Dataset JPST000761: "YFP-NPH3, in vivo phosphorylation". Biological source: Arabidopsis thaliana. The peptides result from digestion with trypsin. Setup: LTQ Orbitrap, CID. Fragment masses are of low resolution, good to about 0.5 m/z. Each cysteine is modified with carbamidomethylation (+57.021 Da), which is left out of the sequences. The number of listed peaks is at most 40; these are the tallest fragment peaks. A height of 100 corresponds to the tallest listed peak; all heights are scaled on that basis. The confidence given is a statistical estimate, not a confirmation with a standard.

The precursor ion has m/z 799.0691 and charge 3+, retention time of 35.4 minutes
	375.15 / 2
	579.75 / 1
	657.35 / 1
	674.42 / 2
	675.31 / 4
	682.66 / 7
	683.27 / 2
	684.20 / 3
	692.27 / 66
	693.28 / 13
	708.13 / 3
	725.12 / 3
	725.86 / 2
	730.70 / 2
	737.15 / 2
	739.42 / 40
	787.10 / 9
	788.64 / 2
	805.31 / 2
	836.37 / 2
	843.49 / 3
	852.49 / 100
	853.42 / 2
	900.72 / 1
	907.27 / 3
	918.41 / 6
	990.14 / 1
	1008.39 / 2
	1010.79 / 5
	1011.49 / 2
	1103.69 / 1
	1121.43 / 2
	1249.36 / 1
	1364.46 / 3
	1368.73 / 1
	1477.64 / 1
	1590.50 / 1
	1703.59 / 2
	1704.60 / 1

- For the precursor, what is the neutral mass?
  2394.185 Da = 3 × (m/z − 1.00728).

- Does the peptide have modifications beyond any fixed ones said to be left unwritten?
  Yep: oxidation on M3.

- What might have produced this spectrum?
  VGM(ox)QFEQATLQDLLIPGYNNK
Confidence: near certain
Could also be: none found

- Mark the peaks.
  b15(2+)	852.49
y6	692.27
b13(2+)	739.42
y6 isotope	693.28
b14-18(2+)	787.10
b12(2+)	682.66
y8	918.41
b18(2+)	1010.79
y6-17	675.31
b8	907.27
b15-18(2+)	843.49
b6	708.13
b12	1364.46
b10	1121.43
y3	375.15
b7	836.37
y7	805.31
b9	1008.39
b13	1477.64